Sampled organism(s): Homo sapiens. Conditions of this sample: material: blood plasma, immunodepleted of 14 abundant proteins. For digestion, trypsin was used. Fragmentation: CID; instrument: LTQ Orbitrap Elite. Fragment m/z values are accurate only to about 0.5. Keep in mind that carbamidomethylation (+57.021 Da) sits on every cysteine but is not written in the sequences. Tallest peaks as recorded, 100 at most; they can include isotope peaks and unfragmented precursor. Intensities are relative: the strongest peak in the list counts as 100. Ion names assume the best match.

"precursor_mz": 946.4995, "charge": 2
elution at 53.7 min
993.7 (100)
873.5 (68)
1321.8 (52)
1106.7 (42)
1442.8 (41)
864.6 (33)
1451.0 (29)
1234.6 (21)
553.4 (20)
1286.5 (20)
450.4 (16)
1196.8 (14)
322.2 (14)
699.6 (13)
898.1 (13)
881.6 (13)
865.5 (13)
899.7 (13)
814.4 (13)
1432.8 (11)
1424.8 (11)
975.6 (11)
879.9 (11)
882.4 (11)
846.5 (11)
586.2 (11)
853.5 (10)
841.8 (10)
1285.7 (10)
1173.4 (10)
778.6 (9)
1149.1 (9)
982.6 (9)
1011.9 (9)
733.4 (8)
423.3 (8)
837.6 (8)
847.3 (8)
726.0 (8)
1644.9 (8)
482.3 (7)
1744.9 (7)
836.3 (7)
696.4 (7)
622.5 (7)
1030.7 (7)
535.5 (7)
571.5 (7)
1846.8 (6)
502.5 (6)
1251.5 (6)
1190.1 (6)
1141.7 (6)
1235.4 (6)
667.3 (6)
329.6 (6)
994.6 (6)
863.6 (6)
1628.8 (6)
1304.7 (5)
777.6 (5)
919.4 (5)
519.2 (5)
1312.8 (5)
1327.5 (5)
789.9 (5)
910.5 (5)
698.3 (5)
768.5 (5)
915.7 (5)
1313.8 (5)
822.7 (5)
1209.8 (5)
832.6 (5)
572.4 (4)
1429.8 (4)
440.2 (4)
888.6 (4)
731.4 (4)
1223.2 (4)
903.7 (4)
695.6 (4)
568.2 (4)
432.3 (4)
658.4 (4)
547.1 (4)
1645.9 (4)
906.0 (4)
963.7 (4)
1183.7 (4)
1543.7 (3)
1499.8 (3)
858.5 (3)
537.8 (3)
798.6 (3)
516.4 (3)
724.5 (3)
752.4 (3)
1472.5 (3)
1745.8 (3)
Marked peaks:
y3+ +FRK 450.4
y5+ +MD 696.4
y8+ +PTV 993.7
y9+ +L 1106.7
y10+ +Q 1234.6
y11+ +S 1321.8
y12+ +E 1451.0
y12++ 726.0
y14++ +LK 846.5
b5+ 571.5
b6+ +S 658.4
b8+ +QL 899.7
b11+ +PTV 1196.8
b13+ +MD 1442.8
b15++ +FR 873.5
y3-H2O+ 432.3
y6-NH3+ 778.6
y8-H2O+ 975.6
y11-NH3+ 1304.7
y12-H2O+ 1432.8
y14-H2O++ 837.6
b5-H2O+ 553.4
b7-H2O+ 768.5
b8-H2O+ 881.6
b13-H2O+ 1424.8
b15-H2O++ 864.6
y8+ isotope 994.6
Candidate: EALKESQLPTVMDFRK - confident, 99%
Modifications: none; Formula: C83H138N22O26S; Precursor error: -1.5 ppm; Matched intensity: 55%; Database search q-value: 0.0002; Taxon: Homo sapiens; Observed mass: 1890.984 Da